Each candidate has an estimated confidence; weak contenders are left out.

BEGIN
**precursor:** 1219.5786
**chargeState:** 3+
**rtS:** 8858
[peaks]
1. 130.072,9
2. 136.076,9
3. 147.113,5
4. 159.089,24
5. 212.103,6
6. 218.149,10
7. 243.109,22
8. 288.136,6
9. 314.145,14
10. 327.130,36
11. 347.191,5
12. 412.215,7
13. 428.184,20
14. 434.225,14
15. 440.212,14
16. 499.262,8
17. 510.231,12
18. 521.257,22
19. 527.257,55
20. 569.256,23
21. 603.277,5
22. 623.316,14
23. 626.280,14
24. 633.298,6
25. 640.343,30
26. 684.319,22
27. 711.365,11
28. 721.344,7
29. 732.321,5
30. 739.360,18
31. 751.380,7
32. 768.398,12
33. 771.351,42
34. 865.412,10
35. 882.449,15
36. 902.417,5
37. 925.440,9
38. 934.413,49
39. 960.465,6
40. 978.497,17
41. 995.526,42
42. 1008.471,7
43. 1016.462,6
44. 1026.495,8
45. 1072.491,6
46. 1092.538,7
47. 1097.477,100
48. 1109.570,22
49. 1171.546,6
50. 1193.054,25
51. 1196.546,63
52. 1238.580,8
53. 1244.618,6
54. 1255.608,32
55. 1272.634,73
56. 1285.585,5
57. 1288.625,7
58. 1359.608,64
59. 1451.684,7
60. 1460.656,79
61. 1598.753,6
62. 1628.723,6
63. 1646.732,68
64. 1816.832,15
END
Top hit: NQANVIQNINYPNDIEGLWTYVYYSYSSEAK
Confidence: 99%
Mods: none | Theoretical neutral mass: 3655.7107 Da | Precursor error: +0.9 ppm | Share of listed intensity explained: 88% | Cleavages seen: 25 of 30 | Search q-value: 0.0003 | Observed mass: 3655.714 Da | Stretches of unproven order: N1-Q2, P12-D14, I15-E16, G17-L18
Peaks accounted for: y(9) at 1097.477, y(12) at 1460.656, b(11) at 1272.634, y(13) at 1646.732, y(11) at 1359.608, y(10) at 1196.546, b(5) at 527.257, y(8) at 934.413, y(7) at 771.351, b(9) at 995.526, int(PND) at 327.130, b(11)-NH3 at 1255.608, b(6) at 640.343, y(20) 2+ at 1193.054, W immonium at 159.089, int(PNDIE) at 569.256, b(2) at 243.109, y(5) at 521.257, y(6) at 684.319, b(10) at 1109.570, b(4) at 428.184, b(9)-NH3 at 978.497, b(8) at 882.449, y(15) at 1816.832, int(PNDIEG) at 626.280, y(4) at 434.225, b(6)-NH3 at 623.316, int(PNDI) at 440.212, b(3) at 314.145, b(7) at 768.398, b(5)-NH3 at 510.231, y(2) at 218.149, b(8)-NH3 at 865.412, Y immonium at 136.076, a(5) at 499.262, b(10)-NH3 at 1092.538, int(PN) at 212.103, y(13)-H2O at 1628.723, int(WT) at 288.136, b(14) at 1598.753, y(1) at 147.113, y(3) at 347.191

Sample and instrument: The analysed material came from Paramecium triaurelia. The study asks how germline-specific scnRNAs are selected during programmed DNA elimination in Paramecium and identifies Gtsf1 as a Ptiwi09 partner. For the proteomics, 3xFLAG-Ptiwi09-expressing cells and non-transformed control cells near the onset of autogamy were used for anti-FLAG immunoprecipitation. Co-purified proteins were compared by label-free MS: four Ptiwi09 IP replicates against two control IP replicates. Anti-FLAG M2 agarose IP of whole-cell lysates; on-bead TCEP/MMTS reduction-alkylation and trypsin digestion; nano-LC RP-18 (0-35% ACN, 160 min) on an Orbitrap Elite with data-dependent MS/MS; label-free quantification. Conditions of this sample: strain: 51; material: whole cells; time: about 1.5 h before onset of autogamy; extract: anti-FLAG immunoprecipitation. Protease for the digest: trypsin. The spectra were recorded on LTQ Orbitrap Elite.